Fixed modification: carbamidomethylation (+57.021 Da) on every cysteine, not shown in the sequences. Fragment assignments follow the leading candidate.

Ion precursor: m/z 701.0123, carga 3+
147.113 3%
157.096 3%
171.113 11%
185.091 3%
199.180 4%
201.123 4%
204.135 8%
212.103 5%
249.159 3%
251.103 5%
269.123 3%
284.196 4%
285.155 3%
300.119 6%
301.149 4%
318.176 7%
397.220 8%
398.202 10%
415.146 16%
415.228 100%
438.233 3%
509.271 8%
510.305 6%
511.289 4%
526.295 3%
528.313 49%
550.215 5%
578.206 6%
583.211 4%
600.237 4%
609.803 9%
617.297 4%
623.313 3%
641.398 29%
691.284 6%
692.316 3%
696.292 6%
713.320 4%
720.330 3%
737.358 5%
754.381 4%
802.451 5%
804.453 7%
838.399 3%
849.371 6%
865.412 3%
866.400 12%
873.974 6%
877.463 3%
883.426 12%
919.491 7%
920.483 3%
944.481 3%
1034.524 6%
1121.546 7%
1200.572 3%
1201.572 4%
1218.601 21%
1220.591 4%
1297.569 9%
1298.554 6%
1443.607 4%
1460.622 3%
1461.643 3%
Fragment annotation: 147.113 -> y1 +K; 204.135 -> y2 +G; 318.176 -> y3 +N; 415.228 -> y4 +P; 528.313 -> y5 +L; 641.398 -> y6 +I; 804.453 -> y7 +Y; 919.491 -> y8 +D; 1034.524 -> y9 +D; 1121.546 -> y10 +S; 1218.601 -> y11 +P; 609.803 -> y11²⁺; 171.113 -> b2 +GL; 284.196 -> b3 +L; 526.295 -> b6 +GNA; 754.381 -> b8 +NN; 883.426 -> b9 +E; 1297.569 -> b13; 1460.622 -> b14 +Y; 301.149 -> y3-NH3; 397.220 -> y4-H2O; 398.202 -> y4-NH3; 511.289 -> y5-NH3; 1200.572 -> y11-H2O; 1201.572 -> y11-NH3; 438.233 -> b5-NH3; 509.271 -> b6-NH3; 623.313 -> b7-NH3; 737.358 -> b8-NH3; 865.412 -> b9-H2O; 866.400 -> b9-NH3; 1443.607 -> b14-NH3; 157.096 -> PS-CO internal; 185.091 -> PS internal; 212.103 -> PN internal; 269.123 -> PNG internal; 285.155 -> LGN internal; 300.119 -> PSD internal; 415.146 -> PSDD internal; 578.206 -> PSDDY internal
Peptide matches:
1) GLLGNANNEPSDDYILPNGK	0.99
PTMs: none
Chemical formula: C90H141N25O33
Monoisotopic mass: 2100.0124 Da
Precursor mass error: +1.3 ppm
Matched intensity: 80%
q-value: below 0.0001
Protein: Apolipophorins (100120378, A0A7M7G5E8)
Protein positions: 2938-2957
Protein's organism: Nasonia vitripennis
Order not fixed by the main ion series: G1-L2, G4-A6

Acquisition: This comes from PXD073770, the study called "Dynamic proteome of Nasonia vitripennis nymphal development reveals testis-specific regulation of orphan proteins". The sample was taken from Nasonia vitripennis. Digestion was done with trypsin. What were the spectra measured on? Q Exactive HF.